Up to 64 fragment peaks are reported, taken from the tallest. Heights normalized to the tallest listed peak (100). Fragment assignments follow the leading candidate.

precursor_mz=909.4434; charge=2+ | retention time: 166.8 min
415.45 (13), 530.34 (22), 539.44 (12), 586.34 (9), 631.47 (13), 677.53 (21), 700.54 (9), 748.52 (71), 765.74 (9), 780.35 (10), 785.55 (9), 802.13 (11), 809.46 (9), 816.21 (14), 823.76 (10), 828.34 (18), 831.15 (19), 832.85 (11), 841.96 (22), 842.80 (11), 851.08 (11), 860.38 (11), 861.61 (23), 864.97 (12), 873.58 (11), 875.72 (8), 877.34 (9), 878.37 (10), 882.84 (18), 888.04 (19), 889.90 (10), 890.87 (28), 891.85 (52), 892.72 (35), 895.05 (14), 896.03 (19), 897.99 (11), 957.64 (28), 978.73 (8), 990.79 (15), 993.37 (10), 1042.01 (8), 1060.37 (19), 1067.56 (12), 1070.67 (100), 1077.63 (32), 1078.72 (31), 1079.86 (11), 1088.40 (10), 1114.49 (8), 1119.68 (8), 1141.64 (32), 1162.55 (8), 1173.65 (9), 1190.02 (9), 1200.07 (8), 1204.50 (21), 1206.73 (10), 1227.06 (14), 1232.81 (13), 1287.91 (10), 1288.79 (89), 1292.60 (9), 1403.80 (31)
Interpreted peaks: 415.45 = y4 | 530.34 = y5 +D | 677.53 = y6 +F | 748.52 = y7 +A | 861.61 = y8 +I | 990.79 = y9 +E | 1119.68 = y10 +E | 1232.81 = y11 +L | 586.34 = b6 | 957.64 = b9 +LEE | 1070.67 = b10 +I | 1141.64 = b11 +A | 1288.79 = b12 +F | 1403.80 = b13 +D
Shortlist:
1. AADQAELEEIAFDPSLV | firm
Modifications: none
Elemental formula: C80H124N18O30
Monoisotopic mass: 1816.8731 Da
Mass error: -0.5 ppm
Explained intensity: 40%
Observed mass: 1816.872 Da
Cleavage: one end was not made by the enzyme

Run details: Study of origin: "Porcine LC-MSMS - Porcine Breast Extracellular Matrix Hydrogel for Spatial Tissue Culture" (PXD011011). Species: Sus scrofa domesticus. Conditions of this sample: material: decellularized breast fatty tissue extracellular matrix. The enzyme used for digestion was trypsin. Data were collected on LTQ Orbitrap Elite. Fragment m/z values are accurate only to about 0.5.